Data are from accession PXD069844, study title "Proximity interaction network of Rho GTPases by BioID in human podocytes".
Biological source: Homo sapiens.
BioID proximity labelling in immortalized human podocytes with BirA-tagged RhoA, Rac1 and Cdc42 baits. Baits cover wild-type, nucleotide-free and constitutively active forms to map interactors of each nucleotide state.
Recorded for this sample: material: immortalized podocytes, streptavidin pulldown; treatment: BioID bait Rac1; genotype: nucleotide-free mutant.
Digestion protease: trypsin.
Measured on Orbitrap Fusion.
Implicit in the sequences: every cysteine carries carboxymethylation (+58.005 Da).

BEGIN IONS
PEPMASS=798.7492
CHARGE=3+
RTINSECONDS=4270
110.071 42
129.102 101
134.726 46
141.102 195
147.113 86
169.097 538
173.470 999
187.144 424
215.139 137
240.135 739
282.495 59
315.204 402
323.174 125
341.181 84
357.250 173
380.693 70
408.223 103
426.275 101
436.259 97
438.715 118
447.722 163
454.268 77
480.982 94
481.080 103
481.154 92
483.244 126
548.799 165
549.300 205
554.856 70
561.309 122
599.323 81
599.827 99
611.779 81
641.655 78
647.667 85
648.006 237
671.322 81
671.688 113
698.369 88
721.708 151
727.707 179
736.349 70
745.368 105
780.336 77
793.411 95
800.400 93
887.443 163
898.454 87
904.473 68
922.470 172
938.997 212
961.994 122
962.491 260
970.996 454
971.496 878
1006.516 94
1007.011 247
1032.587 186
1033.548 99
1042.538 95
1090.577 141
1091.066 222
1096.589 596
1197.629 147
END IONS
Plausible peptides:
#1 TLPAAPASTNTTATPSLTHM[+15.9949]VPAK	fairly confident, 90%
Formula: C103H172N28O35S
Calculated mass: 2393.2261 Da
Precursor error: -0.1 ppm
Share of listed intensity explained: 52%
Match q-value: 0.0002
Protein: Phosphatase and actin regulator 4 (PHACTR4, Q8IZ21)
Position in protein: 233-256
Protein's organism: Homo sapiens
Precursor neutral mass: 2393.226 Da
Order not fixed by the main ion series: T1-L2, P3-A4, A7-A13, P15-T18, M20-V21, P22-A23
Fragment assignments:
110.071  H immonium
129.102  y1-H2O
147.113  y1
187.144  a2
215.139  b2
240.135  int(PAA)
315.204  y3
426.275  a5
436.259  b5-H2O
454.268  b5
548.799  y10(2+)
549.300  y10(2+) iso1
561.309  y5
599.323  y11(2+)
599.827  y11(2+) iso1
698.369  y6
922.470  y18(2+)
938.997  y19-CH4SO(2+)
961.994  y19-H2O(2+)
962.491  y19-NH3(2+)
970.996  y19(2+)
971.496  y19(2+) iso1
1006.516  y20(2+)
1032.587  y10-CH4SO
1096.589  y10
1197.629  p(2+)